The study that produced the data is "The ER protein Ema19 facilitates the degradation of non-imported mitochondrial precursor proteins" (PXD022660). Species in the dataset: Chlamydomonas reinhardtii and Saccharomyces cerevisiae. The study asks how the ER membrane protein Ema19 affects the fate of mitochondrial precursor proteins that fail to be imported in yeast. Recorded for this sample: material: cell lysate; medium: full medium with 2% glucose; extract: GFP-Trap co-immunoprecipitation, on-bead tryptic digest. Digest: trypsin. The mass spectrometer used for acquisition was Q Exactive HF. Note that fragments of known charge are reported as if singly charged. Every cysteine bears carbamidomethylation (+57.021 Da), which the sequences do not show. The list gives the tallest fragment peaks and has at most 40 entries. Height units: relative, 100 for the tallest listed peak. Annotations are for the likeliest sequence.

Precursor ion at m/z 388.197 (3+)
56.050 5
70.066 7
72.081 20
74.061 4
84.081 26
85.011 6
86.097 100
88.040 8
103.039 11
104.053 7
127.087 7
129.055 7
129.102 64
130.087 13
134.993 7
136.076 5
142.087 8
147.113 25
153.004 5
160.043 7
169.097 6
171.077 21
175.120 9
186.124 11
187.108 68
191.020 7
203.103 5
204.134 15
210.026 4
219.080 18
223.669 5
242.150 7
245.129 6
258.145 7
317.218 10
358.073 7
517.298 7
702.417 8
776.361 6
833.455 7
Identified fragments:
147.11: y1
74.06: y1++
517.30: y4
702.42: y6
833.46: y7
129.10: y1-H2O
130.09: y1-NH3
258.15: y2-H2O
88.04: a1
187.11: a2
186.12: internal-GK
242.15: internal-LQ
72.08: imm(V)
84.08: imm(K-NH3)
86.10: imm(L/I)
104.05: imm(M)
Ranked matches:
#1 DVDMGKLQEK: 90%
PTMs: none | Species: Saccharomyces cerevisiae | Measured neutral mass: 1161.569 Da | Residues whose order the peaks leave open: D1-D3, G5-K6, L7-E9